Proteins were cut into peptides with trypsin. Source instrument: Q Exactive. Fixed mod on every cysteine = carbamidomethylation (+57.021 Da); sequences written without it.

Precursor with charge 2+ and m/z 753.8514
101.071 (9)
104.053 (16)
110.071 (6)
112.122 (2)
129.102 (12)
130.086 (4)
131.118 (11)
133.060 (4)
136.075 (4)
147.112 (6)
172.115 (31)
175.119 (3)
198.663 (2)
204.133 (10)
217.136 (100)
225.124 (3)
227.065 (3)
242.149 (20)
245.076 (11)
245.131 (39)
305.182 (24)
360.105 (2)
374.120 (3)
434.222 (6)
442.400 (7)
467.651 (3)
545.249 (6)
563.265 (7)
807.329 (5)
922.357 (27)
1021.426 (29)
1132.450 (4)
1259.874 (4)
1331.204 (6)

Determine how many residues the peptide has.
Number of residues: 13.

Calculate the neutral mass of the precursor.
With 1.00728 as the proton mass, (m/z − 1.00728) × 2 = 1505.688 Da.

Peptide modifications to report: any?
Nope.

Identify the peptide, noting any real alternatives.
* MILQVDEDEETGK (almost certain)

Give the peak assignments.
147.112 [y_1], 204.133 [y_2], 305.182 [y_3], 434.222 [y_4], 563.265 [y_5], 807.329 [y_7], 922.357 [y_8], 1021.426 [y_9], 245.131 [b_2], 129.102 [y_1-H2O], 130.086 [y_1-NH3], 545.249 [y_5-H2O], 1132.450 [y_10-NH3], 217.136 [a_2], 227.065 [DE-H2O internal], 242.149 [LQ internal], 245.076 [DE internal], 360.105 [DED internal], 374.120 [EDE internal], 101.071 [imm. Q], 104.053 [imm. M]

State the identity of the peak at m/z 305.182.
What appears at m/z 305.182 is y_3, namely the last 3 residues (TGK), charge 1+.